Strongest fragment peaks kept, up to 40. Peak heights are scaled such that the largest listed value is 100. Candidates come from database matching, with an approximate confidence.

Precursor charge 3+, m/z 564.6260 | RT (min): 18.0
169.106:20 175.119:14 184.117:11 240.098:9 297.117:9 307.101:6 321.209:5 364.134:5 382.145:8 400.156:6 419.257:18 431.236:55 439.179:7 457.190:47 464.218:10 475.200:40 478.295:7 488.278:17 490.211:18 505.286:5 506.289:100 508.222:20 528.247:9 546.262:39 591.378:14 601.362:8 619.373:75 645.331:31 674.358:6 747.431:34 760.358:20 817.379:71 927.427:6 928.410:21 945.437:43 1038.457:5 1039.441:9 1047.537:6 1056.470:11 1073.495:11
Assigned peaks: 175.119 -> y1+ | 431.236 -> y4+ | 546.262 -> y5+ | 645.331 -> y6+ | 760.358 -> y7+ | 817.379 -> y8+ | 945.437 -> y9+ | 1073.495 -> y10+ | 419.257 -> b1+ | 506.289 -> b2+ | 619.373 -> b3+ | 747.431 -> b4+ | 1047.537 -> b7+ | 528.247 -> y5-H2O+ | 927.427 -> y9-H2O+ | 928.410 -> y9-NH3+ | 464.218 -> y9-H2O++ | 1056.470 -> y10-NH3+ | 488.278 -> b2-H2O+ | 601.362 -> b3-H2O+ | 478.295 -> a2+ | 591.378 -> a3+
Match: [TMTpro]-NSLQQGDVDGAQR
Probability correct: 99%
Chemical formula: C62[13C]7H115N21[15N]2O26
Theoretical neutral mass: 1690.8559 Da
Error: +0.2 ppm
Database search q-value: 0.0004
Precursor neutral mass: 1690.856 Da

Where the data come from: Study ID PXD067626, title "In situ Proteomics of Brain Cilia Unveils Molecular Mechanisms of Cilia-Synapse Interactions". Sampled organism(s): Mus musculus. Experimental condition: extract: streptavidin-enriched biotinylated proteins; fraction: fraction 1. Proteins were cut into peptides with trypsin. Peptides were fragmented with HCD.